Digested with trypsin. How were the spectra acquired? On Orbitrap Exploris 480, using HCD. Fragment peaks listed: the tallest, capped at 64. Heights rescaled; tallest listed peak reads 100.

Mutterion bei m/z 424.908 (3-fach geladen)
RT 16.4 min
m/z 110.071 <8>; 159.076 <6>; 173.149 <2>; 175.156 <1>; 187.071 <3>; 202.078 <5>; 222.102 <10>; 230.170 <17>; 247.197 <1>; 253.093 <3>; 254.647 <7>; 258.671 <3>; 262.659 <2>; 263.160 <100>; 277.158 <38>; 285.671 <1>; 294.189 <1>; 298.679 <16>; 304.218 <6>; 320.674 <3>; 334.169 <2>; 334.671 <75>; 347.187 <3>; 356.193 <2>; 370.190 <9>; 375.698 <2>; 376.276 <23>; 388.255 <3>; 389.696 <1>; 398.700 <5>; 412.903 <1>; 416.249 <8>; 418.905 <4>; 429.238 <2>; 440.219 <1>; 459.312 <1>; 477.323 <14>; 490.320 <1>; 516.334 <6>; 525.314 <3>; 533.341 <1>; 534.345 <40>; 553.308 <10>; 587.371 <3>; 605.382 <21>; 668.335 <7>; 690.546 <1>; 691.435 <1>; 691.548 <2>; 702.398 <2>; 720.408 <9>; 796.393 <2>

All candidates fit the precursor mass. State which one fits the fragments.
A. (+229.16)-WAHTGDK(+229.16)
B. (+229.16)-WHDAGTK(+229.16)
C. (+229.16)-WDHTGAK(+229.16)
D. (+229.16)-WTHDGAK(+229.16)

B

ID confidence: 0.99
Fragment matches: Imm-H at 110.071; internal-GT at 159.076; internal-DA at 187.071; cleaved tag at 230.170; internal-HD at 253.093; y3-H2O²⁺ at 258.671; b2²⁺ at 277.158; y4-H2O²⁺ at 294.189; b3²⁺ at 334.671; b4²⁺ at 370.190; y1 at 376.276; a1 at 388.255; b5-H2O²⁺ at 389.696; b5²⁺ at 398.700; b1 at 416.249; parent-H2O³⁺ at 418.905; y6²⁺ at 429.238; b6-H2O²⁺ at 440.219; y2-H2O at 459.312; y2 at 477.323; y3-H2O at 516.334; a2 at 525.314; y3 at 534.345; b2 at 553.308; y4-H2O at 587.371; y4 at 605.382; b3 at 668.335; y5-H2O at 702.398; y5 at 720.408; b5 at 796.393